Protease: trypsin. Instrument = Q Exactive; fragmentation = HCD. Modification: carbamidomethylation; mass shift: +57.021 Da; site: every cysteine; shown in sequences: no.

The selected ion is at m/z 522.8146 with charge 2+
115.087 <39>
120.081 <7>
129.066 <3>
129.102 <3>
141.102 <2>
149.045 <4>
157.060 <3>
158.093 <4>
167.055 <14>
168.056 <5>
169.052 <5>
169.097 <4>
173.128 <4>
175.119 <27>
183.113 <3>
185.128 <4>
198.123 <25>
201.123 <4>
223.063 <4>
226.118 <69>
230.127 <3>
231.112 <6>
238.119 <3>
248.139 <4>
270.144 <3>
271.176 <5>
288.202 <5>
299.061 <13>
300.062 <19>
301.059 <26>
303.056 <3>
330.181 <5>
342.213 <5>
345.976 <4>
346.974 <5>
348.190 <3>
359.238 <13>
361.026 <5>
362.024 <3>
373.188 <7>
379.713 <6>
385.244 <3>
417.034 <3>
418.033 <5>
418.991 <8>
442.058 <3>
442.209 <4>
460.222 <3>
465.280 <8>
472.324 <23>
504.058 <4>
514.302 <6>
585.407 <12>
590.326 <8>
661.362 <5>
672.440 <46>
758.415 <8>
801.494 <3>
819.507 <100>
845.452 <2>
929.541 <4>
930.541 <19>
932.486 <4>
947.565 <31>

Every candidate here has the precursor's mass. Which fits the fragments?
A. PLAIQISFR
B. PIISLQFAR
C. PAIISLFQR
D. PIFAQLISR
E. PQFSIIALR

Choose E, PQFSIIALR. The counts of b and y ions that match are 2 for A, 2 for B, 3 for C, 2 for D and 11 for E.

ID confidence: near certain
What each peak is: 120.081 imm. F | 158.093 y1-NH3+ | 173.128 SI-CO internal | 175.119 y1+ | 183.113 SI-H2O internal | 185.128 IA internal | 198.123 a2+ | 201.123 SI internal | 226.118 b2+ | 271.176 y2-NH3+ | 288.202 y2+ | 330.181 FSI-H2O internal | 342.213 y3-NH3+ | 348.190 FSI internal | 359.238 y3+ | 373.188 b3+ | 385.244 SIIA internal | 442.209 b4-H2O+ | 460.222 b4+ | 465.280 y8-H2O++ | 472.324 y4+ | 514.302 prec-NH3++ | 585.407 y5+ | 672.440 y6+ | 801.494 y7-H2O+ | 819.507 y7+ | 930.541 y8-NH3+ | 947.565 y8+